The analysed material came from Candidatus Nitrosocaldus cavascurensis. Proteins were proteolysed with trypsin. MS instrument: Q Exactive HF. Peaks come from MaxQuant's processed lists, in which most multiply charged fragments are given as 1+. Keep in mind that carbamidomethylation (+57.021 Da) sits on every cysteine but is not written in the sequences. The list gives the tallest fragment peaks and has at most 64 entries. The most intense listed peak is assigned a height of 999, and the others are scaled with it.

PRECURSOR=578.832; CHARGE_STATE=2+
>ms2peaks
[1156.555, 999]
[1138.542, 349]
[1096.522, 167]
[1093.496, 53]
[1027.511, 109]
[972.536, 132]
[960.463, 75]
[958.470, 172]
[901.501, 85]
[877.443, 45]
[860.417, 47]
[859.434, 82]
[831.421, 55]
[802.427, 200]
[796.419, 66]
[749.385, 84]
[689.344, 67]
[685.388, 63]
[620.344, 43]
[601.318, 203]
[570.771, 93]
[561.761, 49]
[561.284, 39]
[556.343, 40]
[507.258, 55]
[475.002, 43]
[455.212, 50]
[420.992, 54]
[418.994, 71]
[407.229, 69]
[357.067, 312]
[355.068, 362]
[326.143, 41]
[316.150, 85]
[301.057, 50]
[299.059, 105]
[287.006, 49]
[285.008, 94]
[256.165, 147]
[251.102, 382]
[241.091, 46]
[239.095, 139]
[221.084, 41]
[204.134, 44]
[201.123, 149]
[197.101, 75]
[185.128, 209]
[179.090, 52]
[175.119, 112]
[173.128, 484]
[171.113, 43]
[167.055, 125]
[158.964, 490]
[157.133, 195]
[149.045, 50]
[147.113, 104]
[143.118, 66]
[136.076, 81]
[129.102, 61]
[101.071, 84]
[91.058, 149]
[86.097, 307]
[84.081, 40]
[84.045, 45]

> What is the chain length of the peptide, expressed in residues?
Peptide length = 11 residues.

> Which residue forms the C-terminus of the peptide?
Residue: lysine (K).

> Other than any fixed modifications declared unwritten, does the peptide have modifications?
No, none.

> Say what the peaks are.
147.113 = y1 +K, 204.134 = y2 +G, 561.284 = y5 +DEI, 689.344 = y6 +Q, 802.427 = y7 +L, 901.501 = y8 +V, 972.536 = y9 +A, 185.128 = b2 +AL, 256.165 = b3 +A, 129.102 = y1-H2O, 157.133 = a2, 84.045 = immonium E-H2O, 84.081 = immonium K-NH3, 86.097 = immonium L/I, 101.071 = immonium Q

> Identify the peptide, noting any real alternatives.
ALAVLQDEIGK
Match confidence: firm, 99%

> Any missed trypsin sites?
Zero.

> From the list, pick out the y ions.
y1, y2, y5, y6, y7, y8 and y9.

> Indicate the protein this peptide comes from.
Phosphate transport regulator (NCAV_0532, A0A2K5AQ26), residues 14 to 24.

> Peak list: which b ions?
b2 and b3.